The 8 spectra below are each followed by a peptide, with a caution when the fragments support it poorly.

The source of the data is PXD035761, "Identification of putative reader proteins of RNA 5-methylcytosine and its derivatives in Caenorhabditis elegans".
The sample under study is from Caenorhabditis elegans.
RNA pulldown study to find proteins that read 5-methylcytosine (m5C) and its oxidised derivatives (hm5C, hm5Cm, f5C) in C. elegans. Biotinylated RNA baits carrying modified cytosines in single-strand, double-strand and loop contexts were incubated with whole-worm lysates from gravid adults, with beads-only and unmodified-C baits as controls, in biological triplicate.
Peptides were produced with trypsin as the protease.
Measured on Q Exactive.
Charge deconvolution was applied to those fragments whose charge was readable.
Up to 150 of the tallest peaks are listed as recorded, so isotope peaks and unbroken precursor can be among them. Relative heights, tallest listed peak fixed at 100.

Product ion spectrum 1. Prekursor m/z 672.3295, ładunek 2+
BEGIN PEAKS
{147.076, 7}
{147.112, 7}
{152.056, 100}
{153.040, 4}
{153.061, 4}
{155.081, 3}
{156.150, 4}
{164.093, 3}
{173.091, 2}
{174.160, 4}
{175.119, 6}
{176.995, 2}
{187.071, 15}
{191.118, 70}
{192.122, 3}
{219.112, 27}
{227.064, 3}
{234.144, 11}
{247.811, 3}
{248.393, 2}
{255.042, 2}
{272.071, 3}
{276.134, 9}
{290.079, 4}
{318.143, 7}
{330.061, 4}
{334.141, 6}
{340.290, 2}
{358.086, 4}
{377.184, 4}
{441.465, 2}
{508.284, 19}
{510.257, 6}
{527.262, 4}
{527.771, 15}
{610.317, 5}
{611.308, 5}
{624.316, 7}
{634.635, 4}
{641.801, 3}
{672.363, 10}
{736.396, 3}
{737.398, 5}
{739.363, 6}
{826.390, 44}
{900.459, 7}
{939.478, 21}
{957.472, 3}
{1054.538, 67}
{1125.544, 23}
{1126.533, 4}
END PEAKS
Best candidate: AFGELSQTFQ(+0.98)SK [90%]
PTMs: deamidation on Q10
Elemental formula: C60H90N14O21
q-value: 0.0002
Assigned peaks: 191.118 (a2), 826.390 (y7), 219.112 (b2), 1125.544 (y10), 939.478 (y8), 234.144 (y2), 276.134 (b3), 147.112 (y1), 739.363 (y6), 510.257 (y4), 334.141 (internal FGE), 611.308 (y5), 377.184 (internal QTF), 192.122 (a2 13C)

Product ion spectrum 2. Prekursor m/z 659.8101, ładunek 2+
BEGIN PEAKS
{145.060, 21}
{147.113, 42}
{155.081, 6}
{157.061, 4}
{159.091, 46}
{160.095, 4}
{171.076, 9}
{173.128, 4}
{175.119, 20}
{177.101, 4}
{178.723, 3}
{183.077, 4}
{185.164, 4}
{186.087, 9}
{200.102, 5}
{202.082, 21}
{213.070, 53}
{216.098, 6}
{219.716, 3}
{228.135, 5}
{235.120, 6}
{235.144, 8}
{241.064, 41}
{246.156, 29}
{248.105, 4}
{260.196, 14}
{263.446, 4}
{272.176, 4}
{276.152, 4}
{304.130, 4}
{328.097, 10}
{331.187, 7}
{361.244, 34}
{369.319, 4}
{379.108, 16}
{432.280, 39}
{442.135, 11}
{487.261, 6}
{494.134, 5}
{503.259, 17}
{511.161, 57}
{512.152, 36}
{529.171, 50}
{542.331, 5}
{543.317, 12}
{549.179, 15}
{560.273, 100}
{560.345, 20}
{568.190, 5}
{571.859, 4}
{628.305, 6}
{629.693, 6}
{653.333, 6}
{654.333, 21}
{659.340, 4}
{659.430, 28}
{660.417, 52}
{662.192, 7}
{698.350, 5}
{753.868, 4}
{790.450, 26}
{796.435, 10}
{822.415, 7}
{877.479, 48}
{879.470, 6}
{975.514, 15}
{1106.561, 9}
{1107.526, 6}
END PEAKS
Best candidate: C(+39.99)PSNSMVQATLK [75%]
Assigned peaks: 511.161 (b5-H2O), 213.070 (a2), 529.171 (b5), 877.479 (y8), 147.113 (y1), 241.064 (b2), 432.280 (y4), 361.244 (y3), 790.450 (y7), 202.082 (internal SN), 560.345 (y5), 260.196 (y2), 543.317 (y5-NH3), 442.135 (b4), 328.097 (b3), 487.261 (y9-H2O²⁺), 542.331 (y5-H2O), 200.102 (internal QA), 228.135 (internal VQ)

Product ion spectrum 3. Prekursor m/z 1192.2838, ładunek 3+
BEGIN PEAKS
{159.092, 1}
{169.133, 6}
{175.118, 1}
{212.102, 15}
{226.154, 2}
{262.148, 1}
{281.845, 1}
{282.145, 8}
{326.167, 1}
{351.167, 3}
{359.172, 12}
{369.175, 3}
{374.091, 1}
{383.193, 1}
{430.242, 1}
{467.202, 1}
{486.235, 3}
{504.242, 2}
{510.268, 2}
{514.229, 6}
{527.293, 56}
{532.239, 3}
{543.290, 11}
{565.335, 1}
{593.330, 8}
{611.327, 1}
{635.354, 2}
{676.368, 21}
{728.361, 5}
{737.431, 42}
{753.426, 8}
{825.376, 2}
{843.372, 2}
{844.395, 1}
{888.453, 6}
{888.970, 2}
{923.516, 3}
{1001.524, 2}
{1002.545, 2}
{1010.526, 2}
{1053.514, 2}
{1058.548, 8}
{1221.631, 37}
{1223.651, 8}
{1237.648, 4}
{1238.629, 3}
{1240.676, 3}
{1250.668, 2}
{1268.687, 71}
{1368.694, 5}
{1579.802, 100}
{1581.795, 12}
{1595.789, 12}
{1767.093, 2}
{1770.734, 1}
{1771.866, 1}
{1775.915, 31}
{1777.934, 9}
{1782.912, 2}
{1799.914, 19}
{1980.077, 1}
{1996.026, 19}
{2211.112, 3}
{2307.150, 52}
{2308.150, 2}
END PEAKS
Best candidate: KPTYSVPDLGPLP(+15.99)PASYPVPNFPNSWPLPPASR [35%] / KPTYSVPDLGPLPP(+15.99)ASYPVPNFPNSWPLPPASR [35%]
Assigned peaks, assuming the first: 1579.802 (y14), 1268.687 (b12), 527.293 (y5), 2307.150 (y21), 737.431 (y7), 1221.631 (y11), 1775.915 (y16), 676.368 (b6), 1799.914 (b17), 1996.026 (b19), 212.102 (internal PN), 359.172 (internal PNF), 282.145 (internal P(+15.99)PA), 1058.548 (b10), 593.330 (internal PDLGPL), 888.453 (b8), 1368.694 (y12), 532.239 (internal P(+15.99)PASY), 369.175 (internal P(+15.99)PAS), 923.516 (y8), 1782.912 (b17-NH3), 1010.526 (y9), 1001.524 (b9), 510.268 (y5-NH3), 226.154 (b2), 2308.150 (y21 13C), 1250.668 (b12-H2O), 430.242 (y4), 383.193 (internal PDLG), 611.327 (y11²⁺), 175.118 (y1), 159.092 (W immonium), 262.148 (y2)

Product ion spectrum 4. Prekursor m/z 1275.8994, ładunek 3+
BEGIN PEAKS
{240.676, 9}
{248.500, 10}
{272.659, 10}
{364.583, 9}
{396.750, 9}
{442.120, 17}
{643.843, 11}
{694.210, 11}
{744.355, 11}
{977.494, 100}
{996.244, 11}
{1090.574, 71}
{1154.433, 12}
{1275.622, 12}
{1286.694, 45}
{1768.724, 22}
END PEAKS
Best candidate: DEASSAVTSDEEDQEDLATTDSENPVIN(+0.98)GASSAAALSK [50%]
Assigned peaks: 977.494 (y11), 1090.574 (y12), 1286.694 (y14), 643.843 (y14²⁺)

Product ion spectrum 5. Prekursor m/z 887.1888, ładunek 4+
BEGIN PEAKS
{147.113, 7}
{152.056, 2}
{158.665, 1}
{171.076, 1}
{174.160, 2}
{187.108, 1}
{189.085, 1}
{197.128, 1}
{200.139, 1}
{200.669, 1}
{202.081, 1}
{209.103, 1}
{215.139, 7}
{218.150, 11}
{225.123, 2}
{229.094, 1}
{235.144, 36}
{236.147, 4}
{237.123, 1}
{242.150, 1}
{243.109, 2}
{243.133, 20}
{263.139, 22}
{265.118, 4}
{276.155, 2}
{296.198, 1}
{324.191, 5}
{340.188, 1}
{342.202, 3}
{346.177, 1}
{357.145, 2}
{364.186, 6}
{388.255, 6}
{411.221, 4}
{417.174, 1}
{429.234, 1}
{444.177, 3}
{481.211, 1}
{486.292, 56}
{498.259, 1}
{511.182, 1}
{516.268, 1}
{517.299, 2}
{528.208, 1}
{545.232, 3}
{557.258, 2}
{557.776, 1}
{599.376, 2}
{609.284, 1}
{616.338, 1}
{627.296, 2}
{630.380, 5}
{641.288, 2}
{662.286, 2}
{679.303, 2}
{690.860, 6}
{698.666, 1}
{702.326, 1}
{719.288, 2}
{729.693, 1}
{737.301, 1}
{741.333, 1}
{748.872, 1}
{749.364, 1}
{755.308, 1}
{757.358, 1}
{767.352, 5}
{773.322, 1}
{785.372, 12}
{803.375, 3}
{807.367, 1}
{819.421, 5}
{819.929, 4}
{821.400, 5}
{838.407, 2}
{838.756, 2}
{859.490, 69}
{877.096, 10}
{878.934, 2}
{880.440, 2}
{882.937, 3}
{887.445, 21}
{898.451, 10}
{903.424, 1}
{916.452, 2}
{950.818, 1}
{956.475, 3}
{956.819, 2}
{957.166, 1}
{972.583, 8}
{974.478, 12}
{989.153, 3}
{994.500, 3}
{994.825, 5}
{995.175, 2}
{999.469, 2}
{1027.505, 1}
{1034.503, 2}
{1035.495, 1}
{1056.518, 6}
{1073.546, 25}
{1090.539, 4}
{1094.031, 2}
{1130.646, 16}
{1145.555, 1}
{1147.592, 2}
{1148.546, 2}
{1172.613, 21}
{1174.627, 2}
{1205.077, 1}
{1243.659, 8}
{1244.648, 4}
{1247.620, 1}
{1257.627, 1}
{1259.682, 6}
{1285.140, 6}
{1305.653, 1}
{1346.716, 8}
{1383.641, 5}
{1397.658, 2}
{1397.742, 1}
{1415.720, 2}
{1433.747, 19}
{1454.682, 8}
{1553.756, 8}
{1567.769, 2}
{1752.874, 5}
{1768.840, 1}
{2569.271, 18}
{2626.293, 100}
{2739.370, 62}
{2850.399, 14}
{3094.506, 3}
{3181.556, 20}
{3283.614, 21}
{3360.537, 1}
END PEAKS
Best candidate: VYTSNNQLGGPEVMFRN(+0.98)GVTHAVVDNDLEGIAK [95%]
PTMs: deamidation on N17
Elemental formula: C153H241N43O52S
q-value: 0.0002
Assigned peaks: 2626.293 (y25), 2739.370 (y26), 235.144 (a2), 1073.546 (y10), 263.139 (b2), 3283.614 (y31), 1172.613 (y11), 243.133 (internal LE), 2569.271 (y24), 2850.399 (y27-NH3), 974.478 (y9), 218.150 (y2), 1243.659 (y12), 215.139 (internal LE-CO), 147.113 (y1), 364.186 (b3), 1056.518 (y10-NH3), 690.860 (y13²⁺), 1285.140 (y24²⁺), 388.255 (y4), 819.421 (y16²⁺), 630.380 (y6), 1752.874 (y17), 236.147 (a2 13C), 819.929 (y16²⁺ 13C), 265.118 (internal YT), 994.500 (y28³⁺), 956.475 (y27³⁺), 882.937 (p-NH3⁴⁺), 243.109 (internal NQ), 225.123 (internal LE-H2O), 679.303 (b6), 517.299 (y5), 903.424 (b8-NH3), 729.693 (y20³⁺), 202.081 (internal SN), 229.094 (internal NN), 237.123 (internal YT-CO), 1247.620 (y23-H2O²⁺), 807.367 (b7), 417.174 (internal TSNN), 242.150 (internal QL), 209.103 (internal HA), 200.139 (y2-H2O), 189.085 (internal TS), 346.177 (b3-H2O), 171.076 (internal TS-H2O)

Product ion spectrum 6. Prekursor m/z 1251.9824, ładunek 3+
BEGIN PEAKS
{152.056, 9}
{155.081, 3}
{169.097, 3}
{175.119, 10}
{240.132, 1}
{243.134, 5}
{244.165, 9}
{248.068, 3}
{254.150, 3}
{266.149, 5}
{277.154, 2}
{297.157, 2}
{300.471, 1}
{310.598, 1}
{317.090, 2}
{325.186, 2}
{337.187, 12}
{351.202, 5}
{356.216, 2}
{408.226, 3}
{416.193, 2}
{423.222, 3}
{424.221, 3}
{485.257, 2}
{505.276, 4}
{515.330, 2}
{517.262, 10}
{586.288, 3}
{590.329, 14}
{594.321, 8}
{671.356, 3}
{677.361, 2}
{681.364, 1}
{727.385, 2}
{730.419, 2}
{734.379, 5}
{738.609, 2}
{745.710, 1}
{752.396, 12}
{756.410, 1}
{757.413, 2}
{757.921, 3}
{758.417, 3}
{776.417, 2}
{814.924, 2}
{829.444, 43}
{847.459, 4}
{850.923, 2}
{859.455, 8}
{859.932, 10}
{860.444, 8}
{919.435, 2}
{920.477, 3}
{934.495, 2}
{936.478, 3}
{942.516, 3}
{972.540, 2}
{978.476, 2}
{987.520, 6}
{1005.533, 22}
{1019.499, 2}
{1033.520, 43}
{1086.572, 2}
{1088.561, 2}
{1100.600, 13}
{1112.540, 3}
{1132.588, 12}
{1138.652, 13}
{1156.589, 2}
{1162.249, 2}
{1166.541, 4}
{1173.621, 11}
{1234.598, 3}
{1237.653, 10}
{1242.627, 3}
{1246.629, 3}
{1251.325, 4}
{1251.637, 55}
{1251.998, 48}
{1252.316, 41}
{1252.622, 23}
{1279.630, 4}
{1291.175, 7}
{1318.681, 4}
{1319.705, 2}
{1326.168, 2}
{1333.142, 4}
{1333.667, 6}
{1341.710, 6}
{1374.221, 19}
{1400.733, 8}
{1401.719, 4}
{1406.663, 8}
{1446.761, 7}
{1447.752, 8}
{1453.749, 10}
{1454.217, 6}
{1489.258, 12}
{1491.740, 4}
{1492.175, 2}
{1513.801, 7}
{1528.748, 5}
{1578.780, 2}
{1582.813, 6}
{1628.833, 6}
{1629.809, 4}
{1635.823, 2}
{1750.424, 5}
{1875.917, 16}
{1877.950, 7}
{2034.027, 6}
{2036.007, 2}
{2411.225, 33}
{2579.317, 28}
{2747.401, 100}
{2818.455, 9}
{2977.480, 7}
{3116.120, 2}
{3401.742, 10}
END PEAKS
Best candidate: LEIEPVQVSHDQDATLNFATVQSVVPGAHGLYYR [90%]
PTMs: none
Elemental formula: C168H257N45O53
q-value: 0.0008
Assigned peaks: 1033.520 (y9), 1132.588 (b10), 175.119 (y1), 517.262 (y9²⁺), 2818.455 (b26), 1400.733 (b26-H2O²⁺), 1447.752 (y13 13C), 859.455 (y16²⁺), 1446.761 (y13), 1628.833 (y15-H2O), 243.134 (b2), 1528.748 (y28-NH3²⁺), 1629.809 (y15-NH3), 1318.681 (y12), 936.478 (y8), 671.356 (y5), 356.216 (b3), 1088.561 (y20-NH3²⁺), 919.435 (y8-NH3), 814.924 (y15-H2O²⁺), 485.257 (b4)

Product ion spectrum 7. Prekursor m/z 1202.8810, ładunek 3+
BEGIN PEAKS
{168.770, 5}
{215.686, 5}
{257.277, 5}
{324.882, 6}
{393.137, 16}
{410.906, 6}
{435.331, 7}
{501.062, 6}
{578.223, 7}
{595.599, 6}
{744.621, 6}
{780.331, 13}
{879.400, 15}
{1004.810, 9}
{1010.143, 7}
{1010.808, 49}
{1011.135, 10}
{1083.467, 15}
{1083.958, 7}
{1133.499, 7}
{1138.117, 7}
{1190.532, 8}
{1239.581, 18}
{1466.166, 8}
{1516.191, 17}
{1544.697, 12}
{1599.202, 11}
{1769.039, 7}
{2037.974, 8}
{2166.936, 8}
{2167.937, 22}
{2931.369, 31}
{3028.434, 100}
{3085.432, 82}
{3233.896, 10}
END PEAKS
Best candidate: GGYDQGPPEEVVLVGVFSHQC(+57.02)QDDIVC(+57.02)NNTSGK selected as M+1 [60%]
Assigned peaks: 3028.434 (y27), 3085.432 (y28), 2931.369 (y26), 393.137 (b4), 1083.467 (y19²⁺), 879.400 (y8), 780.331 (y7), 1599.202 (b29-NH3²⁺), 1466.166 (y26²⁺), 578.223 (b6)

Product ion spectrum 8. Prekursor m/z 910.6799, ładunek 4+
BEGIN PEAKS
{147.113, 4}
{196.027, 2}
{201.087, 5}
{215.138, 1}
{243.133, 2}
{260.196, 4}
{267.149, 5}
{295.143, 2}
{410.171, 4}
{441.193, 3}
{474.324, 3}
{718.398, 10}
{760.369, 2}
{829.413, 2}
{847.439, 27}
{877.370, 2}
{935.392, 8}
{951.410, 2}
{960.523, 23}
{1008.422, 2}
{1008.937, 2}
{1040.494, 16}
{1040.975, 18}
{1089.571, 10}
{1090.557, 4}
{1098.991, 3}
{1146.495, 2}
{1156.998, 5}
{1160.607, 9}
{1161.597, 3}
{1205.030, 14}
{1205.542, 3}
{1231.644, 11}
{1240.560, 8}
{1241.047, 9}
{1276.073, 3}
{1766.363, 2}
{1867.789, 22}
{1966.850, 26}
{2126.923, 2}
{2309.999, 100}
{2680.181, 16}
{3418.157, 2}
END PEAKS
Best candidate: FFDVDAEQTRHQYDDVLN(+0.98)DVAAELEDETLLK [50%] / FFDVDAEQ(+0.98)TRHQYDDVLNDVAAELEDETLLK [15%] / FFDVDAEQTRHQ(+0.98)YDDVLNDVAAELEDETLLK [15%]
Assigned peaks, assuming the first: 2309.999 (b19), 847.439 (y7), 1966.850 (b16), 960.523 (y8), 1867.789 (b15), 2680.181 (b23), 1205.030 (b20²⁺), 1231.644 (y11), 718.398 (y6), 1089.571 (y9), 1160.607 (y10), 1240.560 (b21²⁺), 201.087 (internal AE), 267.149 (a2), 260.196 (y2), 147.113 (y1), 410.171 (b3), 1205.542 (b20²⁺ 13C), 1276.073 (b22²⁺), 474.324 (y4), 1146.495 (b19-H2O²⁺), 295.143 (b2), 243.133 (internal EL), 215.138 (internal TL)